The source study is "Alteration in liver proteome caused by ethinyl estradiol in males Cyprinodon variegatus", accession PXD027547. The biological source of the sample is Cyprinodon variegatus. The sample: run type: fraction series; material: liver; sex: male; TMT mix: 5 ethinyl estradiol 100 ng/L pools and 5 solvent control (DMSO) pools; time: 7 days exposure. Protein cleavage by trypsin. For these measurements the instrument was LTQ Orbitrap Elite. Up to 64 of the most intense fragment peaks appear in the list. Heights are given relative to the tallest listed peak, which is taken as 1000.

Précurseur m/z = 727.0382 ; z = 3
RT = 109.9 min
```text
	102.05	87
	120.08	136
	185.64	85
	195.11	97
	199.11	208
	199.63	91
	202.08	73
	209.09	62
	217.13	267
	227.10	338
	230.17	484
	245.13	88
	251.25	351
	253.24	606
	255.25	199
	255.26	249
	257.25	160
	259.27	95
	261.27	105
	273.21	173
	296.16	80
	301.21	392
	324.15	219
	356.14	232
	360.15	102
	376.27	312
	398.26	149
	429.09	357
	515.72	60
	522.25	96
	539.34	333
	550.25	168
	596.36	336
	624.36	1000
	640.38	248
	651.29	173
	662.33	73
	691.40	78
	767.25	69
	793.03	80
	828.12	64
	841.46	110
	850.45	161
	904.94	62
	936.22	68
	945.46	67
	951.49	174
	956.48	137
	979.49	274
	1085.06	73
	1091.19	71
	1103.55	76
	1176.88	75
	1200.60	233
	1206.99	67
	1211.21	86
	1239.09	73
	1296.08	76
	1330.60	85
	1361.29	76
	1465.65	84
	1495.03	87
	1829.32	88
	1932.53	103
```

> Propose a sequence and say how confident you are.
* [TMT6plex]-APPEPEEPFDNSTYK[TMT6plex]	99%

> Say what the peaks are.
b4	624.36
whole tag	230.17
b1	301.21
a4	596.36
y2	539.34
y1	376.27
b7	979.49
y3	640.38
y8	1200.60
internal EPE	356.14
internal PPE	324.15
a7	951.49
a1	273.21
internal PPEPE	550.25
b6	850.45
b2	398.26
y6	956.48
imm F	120.08
y5	841.46
internal PFD	360.15
imm E	102.05
y7	1103.55

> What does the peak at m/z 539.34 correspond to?
The peak at m/z 539.34 comes from y2, that is, the last 2 residues (YK), charge 1+.

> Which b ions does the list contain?
b1, b2, b4, b6 and b7.

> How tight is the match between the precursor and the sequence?
The expected m/z is 727.0368, making the error +1.9 ppm.

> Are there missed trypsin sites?
Missed sites: 0.